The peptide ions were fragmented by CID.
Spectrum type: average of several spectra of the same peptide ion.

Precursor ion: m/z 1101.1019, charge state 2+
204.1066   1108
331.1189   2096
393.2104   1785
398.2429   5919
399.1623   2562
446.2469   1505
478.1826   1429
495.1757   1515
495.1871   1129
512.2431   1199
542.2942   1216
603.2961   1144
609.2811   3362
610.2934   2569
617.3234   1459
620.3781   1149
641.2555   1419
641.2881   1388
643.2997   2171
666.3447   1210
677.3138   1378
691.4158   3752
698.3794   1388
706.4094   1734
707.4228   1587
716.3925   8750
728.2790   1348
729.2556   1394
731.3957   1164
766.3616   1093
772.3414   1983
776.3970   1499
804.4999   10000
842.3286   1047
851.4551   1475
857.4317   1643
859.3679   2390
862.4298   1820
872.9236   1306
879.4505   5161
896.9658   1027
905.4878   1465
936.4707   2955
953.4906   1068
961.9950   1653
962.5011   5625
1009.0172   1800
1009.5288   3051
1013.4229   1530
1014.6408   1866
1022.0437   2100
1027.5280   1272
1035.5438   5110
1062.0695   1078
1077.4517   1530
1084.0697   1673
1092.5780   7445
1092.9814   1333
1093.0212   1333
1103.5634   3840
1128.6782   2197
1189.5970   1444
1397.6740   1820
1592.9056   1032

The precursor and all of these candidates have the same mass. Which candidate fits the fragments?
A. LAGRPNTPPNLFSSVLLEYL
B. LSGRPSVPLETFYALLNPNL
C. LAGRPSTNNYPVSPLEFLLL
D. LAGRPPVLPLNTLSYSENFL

Which one? D, LAGRPPVLPLNTLSYSENFL.

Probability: 0.99
Marked peaks:
- 331.1189: SEN internal
- 393.2104: y3
- 398.2429: b4
- 478.1826: SENF internal
- 609.2811: y5
- 610.2934: y5 isotope
- 691.4158: b7
- 706.4094: b14-H2O++
- 772.3414: y6
- 804.4999: b8
- 842.3286: y7-NH3
- 859.3679: y7
- 953.4906: b18-NH3++
- 961.9950: b18++
- 1009.0172: y18++
- 1009.5288: y18++ isotope
- 1014.6408: b10
- 1035.5438: b19++
- 1092.5780: precursor-NH3++
- 1128.6782: b11
- 1397.6740: y12
- 1592.9056: b15